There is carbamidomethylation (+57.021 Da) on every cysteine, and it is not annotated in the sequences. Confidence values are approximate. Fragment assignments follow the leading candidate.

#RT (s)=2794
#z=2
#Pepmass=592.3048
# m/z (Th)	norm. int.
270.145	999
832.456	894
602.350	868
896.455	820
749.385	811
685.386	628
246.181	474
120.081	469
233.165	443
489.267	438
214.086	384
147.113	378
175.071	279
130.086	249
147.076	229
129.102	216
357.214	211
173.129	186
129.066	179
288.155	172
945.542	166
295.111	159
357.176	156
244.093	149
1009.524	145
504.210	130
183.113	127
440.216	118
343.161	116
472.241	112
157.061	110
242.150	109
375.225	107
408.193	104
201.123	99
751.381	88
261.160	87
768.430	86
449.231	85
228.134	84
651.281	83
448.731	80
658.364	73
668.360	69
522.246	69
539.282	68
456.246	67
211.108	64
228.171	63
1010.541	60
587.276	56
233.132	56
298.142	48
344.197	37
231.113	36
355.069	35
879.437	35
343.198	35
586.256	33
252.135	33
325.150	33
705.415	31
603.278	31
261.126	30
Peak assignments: 147.113 is y1 +K | 246.181 is y2 +V | 375.225 is y3 +E | 489.267 is y4 +N | 602.350 is y5 +L | 749.385 is y6 +M(ox) | 896.455 is y7 +F | 448.731 is y7++ | 175.071 is b2 +SS | 288.155 is b3 +L | 129.102 is y1-H2O | 130.086 is y1-NH3 | 228.171 is y2-H2O | 357.214 is y3-H2O | 472.241 is y4-NH3 | 685.386 is y6-CH4SO | 832.456 is y7-CH4SO | 440.216 is y7-NH3++ | 945.542 is y8-CH4SO | 157.061 is b2-H2O | 270.145 is b3-H2O | 147.076 is a2 | 173.129 is int SL-CO | 183.113 is int SL-H2O | 201.123 is int SL | 228.134 is int LN | 233.132 is int M(ox)L-CO | 233.165 is int LF-CO | 244.093 is int NE | 261.126 is int M(ox)L | 261.160 is int LF | 295.111 is int FM(ox) | 325.150 is int NEV-H2O | 343.161 is int NEV | 357.176 is int LNE | 408.193 is int LFM(ox) | 456.246 is int LNEV | 504.210 is int M(ox)LNE | 120.081 is imm. F | 449.231 is y7++ isotope
Proposed sequence: SSLFM(ox)LNEVK
Chance of being right: 0.99
Modified residues: oxidation on M5
Molecular formula: C52H86N12O17S
Matched intensity: 85%
Bond coverage: 8 of 9
From protein: Kininogen-1 (KNG1, P01042)
Residues: 174-183

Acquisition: Species: Homo sapiens. The fragmentation method was HCD.